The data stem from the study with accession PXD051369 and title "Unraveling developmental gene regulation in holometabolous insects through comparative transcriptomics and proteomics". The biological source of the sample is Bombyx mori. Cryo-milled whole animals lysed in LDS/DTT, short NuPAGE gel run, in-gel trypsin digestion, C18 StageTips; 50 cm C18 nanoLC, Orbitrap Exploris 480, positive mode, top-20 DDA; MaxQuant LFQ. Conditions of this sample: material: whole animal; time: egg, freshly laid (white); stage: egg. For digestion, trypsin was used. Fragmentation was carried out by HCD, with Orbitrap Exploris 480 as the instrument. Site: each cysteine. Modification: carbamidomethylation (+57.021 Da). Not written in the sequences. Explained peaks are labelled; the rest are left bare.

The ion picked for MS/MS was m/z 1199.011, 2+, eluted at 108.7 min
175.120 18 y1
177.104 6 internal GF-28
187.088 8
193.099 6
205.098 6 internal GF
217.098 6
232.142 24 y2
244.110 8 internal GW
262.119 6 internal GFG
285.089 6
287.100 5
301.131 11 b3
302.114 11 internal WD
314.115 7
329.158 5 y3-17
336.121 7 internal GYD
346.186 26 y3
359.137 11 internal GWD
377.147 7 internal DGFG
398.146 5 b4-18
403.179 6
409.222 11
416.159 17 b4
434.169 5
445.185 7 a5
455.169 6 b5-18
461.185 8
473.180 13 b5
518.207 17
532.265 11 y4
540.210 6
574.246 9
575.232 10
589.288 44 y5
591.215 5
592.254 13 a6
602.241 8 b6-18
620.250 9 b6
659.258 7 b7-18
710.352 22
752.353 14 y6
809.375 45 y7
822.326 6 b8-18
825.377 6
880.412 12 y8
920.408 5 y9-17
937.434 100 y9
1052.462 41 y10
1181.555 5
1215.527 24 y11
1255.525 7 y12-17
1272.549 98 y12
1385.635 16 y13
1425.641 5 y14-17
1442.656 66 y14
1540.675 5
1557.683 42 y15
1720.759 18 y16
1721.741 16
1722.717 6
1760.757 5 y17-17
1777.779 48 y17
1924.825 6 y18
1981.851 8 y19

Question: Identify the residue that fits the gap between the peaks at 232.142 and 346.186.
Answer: Spacing 114.044 -> asparagine (N), residue mass 114.043.

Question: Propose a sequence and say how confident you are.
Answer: GGWDGFGYDGLGYDGAGYGWNGR
Conf.: near certain